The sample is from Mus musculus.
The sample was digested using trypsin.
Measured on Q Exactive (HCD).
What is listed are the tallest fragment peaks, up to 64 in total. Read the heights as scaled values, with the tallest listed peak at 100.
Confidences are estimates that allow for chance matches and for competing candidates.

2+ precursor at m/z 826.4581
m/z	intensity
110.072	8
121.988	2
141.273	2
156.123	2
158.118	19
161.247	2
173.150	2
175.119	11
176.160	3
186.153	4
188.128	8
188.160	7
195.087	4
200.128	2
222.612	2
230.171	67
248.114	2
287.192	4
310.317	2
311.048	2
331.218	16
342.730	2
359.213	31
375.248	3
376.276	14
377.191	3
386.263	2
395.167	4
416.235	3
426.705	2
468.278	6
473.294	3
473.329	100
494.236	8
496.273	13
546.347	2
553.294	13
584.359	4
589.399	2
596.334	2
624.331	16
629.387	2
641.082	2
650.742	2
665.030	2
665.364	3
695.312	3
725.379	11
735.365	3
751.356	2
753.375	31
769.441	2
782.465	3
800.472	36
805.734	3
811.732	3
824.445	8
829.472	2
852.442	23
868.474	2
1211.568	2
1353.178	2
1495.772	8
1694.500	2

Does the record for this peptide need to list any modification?
Yes: a TMT 6/10/11-plex tag on the N-terminus and a TMT 6/10/11-plex tag on K11.

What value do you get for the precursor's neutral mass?
Mass (neutral) 1650.902 Da, computed as (m/z − 1.00728) × 2.

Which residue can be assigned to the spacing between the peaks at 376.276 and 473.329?
A residue mass of 97.053, that of proline (P), matches the observed gap of 97.053.

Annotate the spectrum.
110.072 → Imm-H
195.087 → internal HG
230.171 → cleaved tag
331.218 → a1
359.213 → b1
376.276 → y1
377.191 → b5++
395.167 → internal HGAE
468.278 → a2
473.329 → y2
496.273 → b2
553.294 → b3
584.359 → y3-H2O
596.334 → a4
624.331 → b4
725.379 → a5
735.365 → b5-H2O
753.375 → b5
782.465 → y5-H2O
800.472 → y5
824.445 → a6
852.442 → b6

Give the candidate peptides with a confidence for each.
(+229.16)-EHGAEVPTEPK(+229.16) - 99%

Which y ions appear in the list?
y1, y2 and y5.

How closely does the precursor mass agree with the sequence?
The calculated m/z equals 826.4564; accordingly, the error equals +2.0 ppm.